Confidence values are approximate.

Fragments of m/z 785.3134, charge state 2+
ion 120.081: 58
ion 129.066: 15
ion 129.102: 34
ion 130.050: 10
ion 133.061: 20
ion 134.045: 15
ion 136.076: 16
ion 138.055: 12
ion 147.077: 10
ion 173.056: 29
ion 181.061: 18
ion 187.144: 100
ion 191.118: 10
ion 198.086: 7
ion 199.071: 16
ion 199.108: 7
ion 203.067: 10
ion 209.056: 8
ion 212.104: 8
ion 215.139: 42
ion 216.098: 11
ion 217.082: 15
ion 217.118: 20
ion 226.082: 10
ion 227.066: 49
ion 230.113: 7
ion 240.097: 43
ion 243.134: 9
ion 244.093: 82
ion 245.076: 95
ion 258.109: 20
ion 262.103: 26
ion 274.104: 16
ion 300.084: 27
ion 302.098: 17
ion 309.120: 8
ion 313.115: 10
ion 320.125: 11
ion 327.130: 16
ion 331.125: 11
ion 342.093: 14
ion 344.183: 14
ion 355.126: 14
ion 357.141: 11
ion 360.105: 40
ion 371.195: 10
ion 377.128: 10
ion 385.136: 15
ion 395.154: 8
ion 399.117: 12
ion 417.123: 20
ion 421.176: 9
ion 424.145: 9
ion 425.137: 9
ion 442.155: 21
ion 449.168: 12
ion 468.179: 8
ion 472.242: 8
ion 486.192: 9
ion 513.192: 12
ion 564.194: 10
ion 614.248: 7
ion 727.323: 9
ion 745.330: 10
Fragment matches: 187.144 = a2 | 245.076 = y2-17 | 244.093 = y2-18 | 120.081 = imm. F | 240.097 = int EQ-18 | 215.139 = b2 | 360.105 = y3-17 | 173.056 = int GD | 262.103 = y2 | 417.123 = int GDED | 258.109 = int EQ | 302.098 = int GDE | 274.104 = int SDA | 134.045 = y1 | 344.183 = b3 | 449.168 = int FGDE | 320.125 = int FGD | 331.125 = int QSD | 216.098 = int QS | 377.128 = y3 | 371.195 = int IEQ | 745.330 = b7 | 203.067 = int SD | 313.115 = int QSD-18 | 727.323 = b7-18 | 243.134 = int IE | 472.242 = b4 | 198.086 = int QS-18 | 230.113 = int EQ-28
Interpretation: TIEQSDAFGDEDQD, firm
Intensity explained: 60%
Backbone bonds with an ion: 7 of 13
Termini: one end was not made by the enzyme
Order taken from the database: T1-I2, S5-A7, F8-E11

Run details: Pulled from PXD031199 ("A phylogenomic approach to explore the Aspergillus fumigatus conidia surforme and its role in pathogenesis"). Conditions of this sample: material: conidial surface peptides (trypsin shaving); medium: potato dextrose agar. Peptides were generated by digestion with trypsin. Spectrometer: Q Exactive HF.